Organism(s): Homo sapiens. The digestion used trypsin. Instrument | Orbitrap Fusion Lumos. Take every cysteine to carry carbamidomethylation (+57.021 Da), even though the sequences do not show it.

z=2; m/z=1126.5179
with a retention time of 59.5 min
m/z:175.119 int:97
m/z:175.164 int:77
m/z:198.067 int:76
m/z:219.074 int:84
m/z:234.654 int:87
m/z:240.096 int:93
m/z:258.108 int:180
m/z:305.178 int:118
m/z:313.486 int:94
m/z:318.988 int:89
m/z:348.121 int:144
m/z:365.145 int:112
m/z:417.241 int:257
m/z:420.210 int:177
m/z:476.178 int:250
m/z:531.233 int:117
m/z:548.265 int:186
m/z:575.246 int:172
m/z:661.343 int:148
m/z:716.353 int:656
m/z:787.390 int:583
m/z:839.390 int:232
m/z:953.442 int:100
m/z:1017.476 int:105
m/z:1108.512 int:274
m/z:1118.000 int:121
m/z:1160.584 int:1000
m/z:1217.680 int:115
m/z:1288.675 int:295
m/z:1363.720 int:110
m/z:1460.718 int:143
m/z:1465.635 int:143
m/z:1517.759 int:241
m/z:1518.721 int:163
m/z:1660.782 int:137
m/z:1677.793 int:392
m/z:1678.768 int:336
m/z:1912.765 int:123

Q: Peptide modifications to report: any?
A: No, none to report.

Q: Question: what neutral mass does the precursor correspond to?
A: Multiplying (m/z − 1.00728) by 2 gives a neutral mass of 2251.021 Da.

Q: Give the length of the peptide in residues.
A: The peptide has 20 residues.

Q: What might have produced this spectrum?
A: SMEQVCGGDKPYIAPSDLER
Confidence in the match: very high

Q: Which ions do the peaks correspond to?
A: 175.119 [y1], 219.074 [b2], 240.096 [int(EQ-H2O)], 258.108 [int(EQ)], 348.121 [b3], 417.241 [y3], 476.178 [b4], 575.246 [b5], 716.353 [y6], 787.390 [y7], 839.390 [y15 2+], 1017.476 [y18 2+], 1118.000 [prec-NH3 2+], 1160.584 [y10], 1288.675 [y11], 1460.718 [y13], 1465.635 [b13], 1517.759 [y14], 1677.793 [y15]

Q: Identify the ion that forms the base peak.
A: Peak m/z 1160.584 -> y10: the last 10 residues (PYIAPSDLER), charge 1+.

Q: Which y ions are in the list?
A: y1, y3, y6, y7, y10, y11, y13, y14, y15 and y18.

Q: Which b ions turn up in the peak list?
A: b2, b3, b4, b5 and b13.

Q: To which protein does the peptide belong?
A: Atlastin-2 (ATL2, Q8NHH9), residues 397 to 416.